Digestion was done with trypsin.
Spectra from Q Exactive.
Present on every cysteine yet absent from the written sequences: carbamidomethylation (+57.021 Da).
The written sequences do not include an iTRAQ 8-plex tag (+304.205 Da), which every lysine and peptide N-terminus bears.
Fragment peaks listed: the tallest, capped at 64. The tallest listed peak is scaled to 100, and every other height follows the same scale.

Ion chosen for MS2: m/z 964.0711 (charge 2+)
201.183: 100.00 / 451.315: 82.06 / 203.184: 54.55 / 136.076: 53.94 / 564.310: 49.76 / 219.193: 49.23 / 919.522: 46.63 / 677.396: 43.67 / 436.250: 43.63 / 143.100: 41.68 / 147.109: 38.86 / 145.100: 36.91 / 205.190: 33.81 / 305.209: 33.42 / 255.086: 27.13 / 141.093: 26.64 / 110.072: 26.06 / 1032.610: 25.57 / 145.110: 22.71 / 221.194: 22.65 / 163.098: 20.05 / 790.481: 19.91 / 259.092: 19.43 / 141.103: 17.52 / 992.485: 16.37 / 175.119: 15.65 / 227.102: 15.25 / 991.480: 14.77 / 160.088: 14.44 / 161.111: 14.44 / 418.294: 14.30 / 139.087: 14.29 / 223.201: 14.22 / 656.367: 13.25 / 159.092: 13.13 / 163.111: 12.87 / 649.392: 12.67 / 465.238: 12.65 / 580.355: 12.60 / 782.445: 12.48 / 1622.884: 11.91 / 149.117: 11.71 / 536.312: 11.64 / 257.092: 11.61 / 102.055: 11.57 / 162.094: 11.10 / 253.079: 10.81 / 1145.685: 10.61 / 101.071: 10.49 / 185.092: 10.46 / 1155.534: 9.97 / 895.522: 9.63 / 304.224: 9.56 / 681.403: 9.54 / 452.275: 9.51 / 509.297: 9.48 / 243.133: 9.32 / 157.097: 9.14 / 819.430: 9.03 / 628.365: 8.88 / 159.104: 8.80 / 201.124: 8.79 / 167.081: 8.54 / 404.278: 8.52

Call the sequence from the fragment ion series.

Converting the precursor at m/z 964.0711 (2+) to neutral mass gives 1926.128 Da.

y ladder (C-terminus first), start = water + proton (19.018):
y1 451.315: +432.297 = K(+304.21)
y2 580.355: +129.040 = E
y3 681.403: +101.048 = T
y4 782.445: +101.042 = T
Intact peptide (MH+) less the final y ion: 1144.69 = a gap, not read here

b series read N-terminus first; origin at a proton (1.007):
b1 436.250: +435.243 = M with the terminal +304.21
b2 564.310: +128.060 = Q
b3 677.396: +113.086 = L/I
b4 790.481: +113.085 = L/I
b5 919.522: +129.041 = E
b6 1032.610: +113.088 = L/I
b7 1145.685: +113.075 = L/I

Peptide match MQLLEIITTEK; calc. mass 1926.132 Da. Telling L from I takes more than these masses.

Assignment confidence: confident, 99%
Explained peaks: 451.315 -> y(1) +K, 580.355 -> y(2) +E, 681.403 -> y(3) +T, 782.445 -> y(4) +T, 436.250 -> b(1) +M, 564.310 -> b(2) +Q, 677.396 -> b(3) +L, 790.481 -> b(4) +L, 919.522 -> b(5) +E, 1032.610 -> b(6) +I, 1145.685 -> b(7) +I, 536.312 -> a(2), 649.392 -> a(3), 101.071 -> Imm-Q, 102.055 -> Imm-E, 305.209 -> whole tag